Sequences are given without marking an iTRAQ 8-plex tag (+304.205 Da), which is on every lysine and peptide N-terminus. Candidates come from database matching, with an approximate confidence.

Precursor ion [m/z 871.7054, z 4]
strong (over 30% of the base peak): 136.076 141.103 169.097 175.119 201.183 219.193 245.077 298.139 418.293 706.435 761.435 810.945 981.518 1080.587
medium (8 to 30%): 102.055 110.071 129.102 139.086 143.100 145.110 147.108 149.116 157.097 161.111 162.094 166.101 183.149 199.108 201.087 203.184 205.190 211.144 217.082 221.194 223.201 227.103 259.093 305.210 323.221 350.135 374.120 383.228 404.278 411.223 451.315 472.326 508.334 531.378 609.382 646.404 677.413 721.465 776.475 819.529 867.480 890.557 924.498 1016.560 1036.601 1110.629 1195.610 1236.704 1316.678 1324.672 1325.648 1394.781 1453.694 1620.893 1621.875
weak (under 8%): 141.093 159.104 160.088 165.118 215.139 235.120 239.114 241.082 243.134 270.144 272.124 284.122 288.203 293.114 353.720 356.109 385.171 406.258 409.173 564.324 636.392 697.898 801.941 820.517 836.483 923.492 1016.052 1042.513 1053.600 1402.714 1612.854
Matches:
- LIDDYGVDEEPAELPEGTSLTVDNKR, probability 99%
Monoisotopic mass: 3482.7878 Da; Error: +1.3 ppm; Intensity explained: 47%; Cleavages seen: 18 of 25; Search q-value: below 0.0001; Protein's organism: Acanthochromis polyacanthus; Neutral mass: 3482.792 Da
Fragment matches: immonium E (102.055); immonium Y (136.076); y(1) (175.119); internal GVD (272.124); internal PEG (284.122); internal EPA (298.139); cleaved tag (305.210); internal DEE-H2O (356.109); internal DEE (374.120); internal PEGT (385.171); internal PAEL (411.223); b(1) (418.293); b(2) (531.378); b(3) (646.404); y(10)++ (697.898); y(3) (721.465); b(4) (761.435); y(12)-H2O++ (801.941); y(12)++ (810.945); y(4) (836.483); y(13)++ (867.480); y(14)-NH3++ (923.492); b(5) (924.498); b(6) (981.518); y(16)++ (1016.052); y(16)++ isotope (1016.560); y(6) (1036.601); b(7) (1080.587); b(8) (1195.610); y(8) (1236.704); b(9) (1324.672); y(10) (1394.781); b(10) (1453.694); y(12) (1620.893)

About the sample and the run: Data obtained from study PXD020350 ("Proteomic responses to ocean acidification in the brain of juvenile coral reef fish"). The sample material stems from Acanthochromis polyacanthus. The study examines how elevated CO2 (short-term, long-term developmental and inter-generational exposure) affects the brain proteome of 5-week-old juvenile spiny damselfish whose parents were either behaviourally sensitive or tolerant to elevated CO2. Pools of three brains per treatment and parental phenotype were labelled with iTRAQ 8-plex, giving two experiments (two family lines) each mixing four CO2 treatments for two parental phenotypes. Experimental condition: material: whole brain; time: juvenile, 5 weeks old; extract: protein, tryptic peptides, SCX fractionated; mixed channels: control and elevated CO2 (short-term, long-term, inter-generational) for sensitive and tolerant parental phenotypes. The proteins underwent trypsin digestion. Instrument = Q Exactive HF.